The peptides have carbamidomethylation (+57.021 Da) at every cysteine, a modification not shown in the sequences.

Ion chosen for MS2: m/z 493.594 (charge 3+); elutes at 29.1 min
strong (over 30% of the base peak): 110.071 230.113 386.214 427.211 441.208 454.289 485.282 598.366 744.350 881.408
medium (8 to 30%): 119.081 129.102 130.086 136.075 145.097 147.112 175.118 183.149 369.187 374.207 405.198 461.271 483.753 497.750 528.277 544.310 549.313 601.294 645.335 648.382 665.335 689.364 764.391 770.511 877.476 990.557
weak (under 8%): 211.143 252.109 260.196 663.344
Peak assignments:
175.118 → y1+
386.214 → y3+
485.282 → y4+
598.366 → y5+
689.364 → y11++
601.294 → b5+
744.350 → b6+
881.408 → b7+
441.208 → b7++
497.750 → b8++
369.187 → y3-NH3+
528.277 → int(DRLE[Methyl])
110.071 → immonium H
Possible identities: {"TDDRLE[Methyl]HLVPNR": 0.80}
Measured neutral mass: 1477.760 Da

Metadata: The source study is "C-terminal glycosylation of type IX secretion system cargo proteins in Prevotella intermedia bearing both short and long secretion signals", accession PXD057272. Organism(s): Prevotella intermedia ATCC 25611 = DSM 20706. Peptides were generated by digestion with trypsin. For these measurements the instrument was Orbitrap Fusion Lumos.